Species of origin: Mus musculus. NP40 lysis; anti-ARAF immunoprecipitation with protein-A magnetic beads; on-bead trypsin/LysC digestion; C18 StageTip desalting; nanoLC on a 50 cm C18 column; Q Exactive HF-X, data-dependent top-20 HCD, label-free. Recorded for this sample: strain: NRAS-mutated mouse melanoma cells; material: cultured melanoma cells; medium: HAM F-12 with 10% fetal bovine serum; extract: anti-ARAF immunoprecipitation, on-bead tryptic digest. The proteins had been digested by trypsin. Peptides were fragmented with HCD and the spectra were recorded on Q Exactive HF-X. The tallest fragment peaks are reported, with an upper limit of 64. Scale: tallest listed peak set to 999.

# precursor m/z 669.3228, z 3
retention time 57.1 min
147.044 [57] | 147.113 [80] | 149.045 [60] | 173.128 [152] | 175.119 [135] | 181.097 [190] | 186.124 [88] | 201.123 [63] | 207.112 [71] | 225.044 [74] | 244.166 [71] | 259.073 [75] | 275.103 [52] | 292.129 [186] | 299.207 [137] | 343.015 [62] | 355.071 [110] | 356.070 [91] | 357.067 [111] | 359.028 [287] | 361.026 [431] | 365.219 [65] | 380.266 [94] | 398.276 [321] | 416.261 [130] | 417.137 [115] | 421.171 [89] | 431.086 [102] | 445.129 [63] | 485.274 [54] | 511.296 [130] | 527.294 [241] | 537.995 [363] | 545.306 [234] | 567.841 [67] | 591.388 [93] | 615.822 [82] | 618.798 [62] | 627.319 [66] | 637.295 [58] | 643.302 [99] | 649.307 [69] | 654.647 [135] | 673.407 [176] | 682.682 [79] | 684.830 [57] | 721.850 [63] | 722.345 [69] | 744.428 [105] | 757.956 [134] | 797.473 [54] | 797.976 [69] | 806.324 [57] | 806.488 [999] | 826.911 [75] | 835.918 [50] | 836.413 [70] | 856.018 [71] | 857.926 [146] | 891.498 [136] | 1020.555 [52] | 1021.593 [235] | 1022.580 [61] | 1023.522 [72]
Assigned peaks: y1+ +R 175.12; y3+ +LQ 416.26; y4+ +E 545.31; y5+ +K 673.41; y6+ +A 744.43; y7+ +F 891.50; y14++ 857.93; b2+ +YQ 292.13; b3+ +E 421.17; y4-H2O+ 527.29; y10-H2O++ 627.32; y11-NH3++ 684.83; b2-NH3+ 275.10
Proposed peptides: {"YQEVTNNLEFAKELQR, carrying an aluminium ion in place of three protons (+23.958 Da) at an undetermined site": 0.90}
Species: Mus musculus